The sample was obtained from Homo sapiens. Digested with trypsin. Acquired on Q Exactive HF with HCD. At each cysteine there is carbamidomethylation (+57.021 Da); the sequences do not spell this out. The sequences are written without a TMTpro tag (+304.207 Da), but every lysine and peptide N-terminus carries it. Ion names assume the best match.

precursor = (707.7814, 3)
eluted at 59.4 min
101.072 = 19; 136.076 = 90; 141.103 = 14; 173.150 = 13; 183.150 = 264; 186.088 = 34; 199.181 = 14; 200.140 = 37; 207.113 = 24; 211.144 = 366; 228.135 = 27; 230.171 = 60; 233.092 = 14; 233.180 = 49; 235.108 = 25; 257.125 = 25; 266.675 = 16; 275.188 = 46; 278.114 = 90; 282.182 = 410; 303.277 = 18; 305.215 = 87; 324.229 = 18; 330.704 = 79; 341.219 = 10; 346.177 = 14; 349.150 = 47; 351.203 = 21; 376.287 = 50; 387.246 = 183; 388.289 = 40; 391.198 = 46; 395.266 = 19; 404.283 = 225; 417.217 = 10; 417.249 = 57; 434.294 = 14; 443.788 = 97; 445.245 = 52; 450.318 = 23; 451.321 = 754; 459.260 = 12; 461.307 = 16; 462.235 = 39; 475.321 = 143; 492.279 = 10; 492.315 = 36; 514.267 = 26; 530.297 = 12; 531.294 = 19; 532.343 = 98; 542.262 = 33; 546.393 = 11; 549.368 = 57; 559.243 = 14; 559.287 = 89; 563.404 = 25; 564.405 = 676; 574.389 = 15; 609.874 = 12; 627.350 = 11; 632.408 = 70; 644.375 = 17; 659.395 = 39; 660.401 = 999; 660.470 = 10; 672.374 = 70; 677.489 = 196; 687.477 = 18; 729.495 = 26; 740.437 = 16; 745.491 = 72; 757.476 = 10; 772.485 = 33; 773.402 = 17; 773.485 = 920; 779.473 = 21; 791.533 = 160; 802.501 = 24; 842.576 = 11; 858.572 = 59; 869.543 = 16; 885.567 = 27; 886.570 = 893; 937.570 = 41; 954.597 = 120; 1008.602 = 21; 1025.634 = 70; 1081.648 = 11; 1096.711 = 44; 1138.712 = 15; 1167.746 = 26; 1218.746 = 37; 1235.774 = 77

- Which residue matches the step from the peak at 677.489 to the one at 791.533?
  The residue mass of asparagine (N) is 114.043, which matches the gap of 114.044.

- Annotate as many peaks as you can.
  451.321 is y1, 564.405 is y2, 677.489 is y3, 791.533 is y4, 954.597 is y5, 1025.634 is y6, 1138.712 is y7, 1235.774 is y8, 404.283 is b1, 475.321 is b2, 532.343 is b3, 660.401 is b4, 773.485 is b5, 886.570 is b6, 1096.711 is b8, 1167.746 is b9, 434.294 is y1-NH3, 546.393 is y2-H2O, 660.470 is y3-NH3, 937.570 is y5-NH3, 1008.602 is y6-NH3, 1218.746 is y8-NH3, 609.874 is y8-NH3++, 869.543 is b6-NH3, 376.287 is a1, 632.408 is a4, 745.491 is a5, 858.572 is a6, 183.150 is int LP-CO, 186.088 is int GQ, 200.140 is int NL-CO, 207.113 is int AY-CO, 211.144 is int LP, 228.135 is int NL, 235.108 is int AY, 257.125 is int AGQ, 278.114 is int YN, 282.182 is int PLA, 324.229 is int LLP, 341.219 is int NLL, 349.150 is int AYN, 391.198 is int YNL, 395.266 is int LPLA, 445.245 is int PLAY, 462.235 is int LAYN, 559.287 is int PLAYN, 672.374 is int PLAYNL, 101.072 is immonium Q, 136.076 is immonium Y, 305.215 is cleaved tag

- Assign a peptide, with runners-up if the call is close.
  #1 VAGQLLPLAYNLLK [0.99]